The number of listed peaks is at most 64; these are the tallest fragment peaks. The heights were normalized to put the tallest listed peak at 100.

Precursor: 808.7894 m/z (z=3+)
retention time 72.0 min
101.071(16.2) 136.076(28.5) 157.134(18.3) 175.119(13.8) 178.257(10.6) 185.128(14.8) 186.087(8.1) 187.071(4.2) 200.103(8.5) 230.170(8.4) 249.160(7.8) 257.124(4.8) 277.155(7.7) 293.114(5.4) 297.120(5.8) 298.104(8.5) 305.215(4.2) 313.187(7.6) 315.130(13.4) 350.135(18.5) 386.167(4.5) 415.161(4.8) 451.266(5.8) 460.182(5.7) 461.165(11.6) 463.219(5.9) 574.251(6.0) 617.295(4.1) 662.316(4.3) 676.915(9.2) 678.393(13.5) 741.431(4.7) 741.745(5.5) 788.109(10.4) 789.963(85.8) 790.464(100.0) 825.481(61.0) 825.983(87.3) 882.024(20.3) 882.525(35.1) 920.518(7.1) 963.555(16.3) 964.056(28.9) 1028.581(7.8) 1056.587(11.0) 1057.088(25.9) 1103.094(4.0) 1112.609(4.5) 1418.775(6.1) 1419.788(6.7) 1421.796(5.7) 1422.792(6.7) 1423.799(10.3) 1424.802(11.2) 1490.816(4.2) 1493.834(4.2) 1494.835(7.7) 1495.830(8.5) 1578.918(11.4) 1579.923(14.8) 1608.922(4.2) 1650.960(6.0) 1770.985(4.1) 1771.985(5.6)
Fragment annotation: 101.071 [Q immonium] | 136.076 [Y immonium] | 157.134 [a2] | 175.119 [y1] | 185.128 [b2] | 257.124 [int. AQG] | 297.120 [int. QGE-H2O] | 305.215 [cleaved tag] | 313.187 [b3] | 315.130 [int. QGE] | 350.135 [int. GEY] | 386.167 [int. AQGE] | 451.266 [y3] | 463.219 [int. GEYI] | 662.316 [b6] | 676.915 [y8(2+)] | 678.393 [y5] | 741.431 [y9(2+)] | 789.963 [y10(2+)] | 790.464 [y10(2+) iso1] | 825.481 [y11(2+)] | 825.983 [y11(2+) iso1] | 882.024 [y12(2+)] | 882.525 [y12(2+) iso1] | 920.518 [y7] | 963.555 [y13(2+)] | 964.056 [y13(2+) iso1] | 1056.587 [y15(2+)] | 1057.088 [y15(2+) iso1] | 1578.918 [y10] | 1579.923 [y10 iso1]
Assignment: LAQGEYIAPEK(tmtpro)IENIYLR (confident)
Precursor mass error: +3.2 ppm
Matched intensity: 76%
Measured neutral mass: 2423.346 Da

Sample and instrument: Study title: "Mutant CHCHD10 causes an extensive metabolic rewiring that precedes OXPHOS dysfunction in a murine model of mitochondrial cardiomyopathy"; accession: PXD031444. organism=Mus musculus. Experimental condition: material: heart. Enzymatic digestion was performed using trypsin. Fragmentation was carried out by HCD, with Orbitrap Fusion Lumos as the instrument.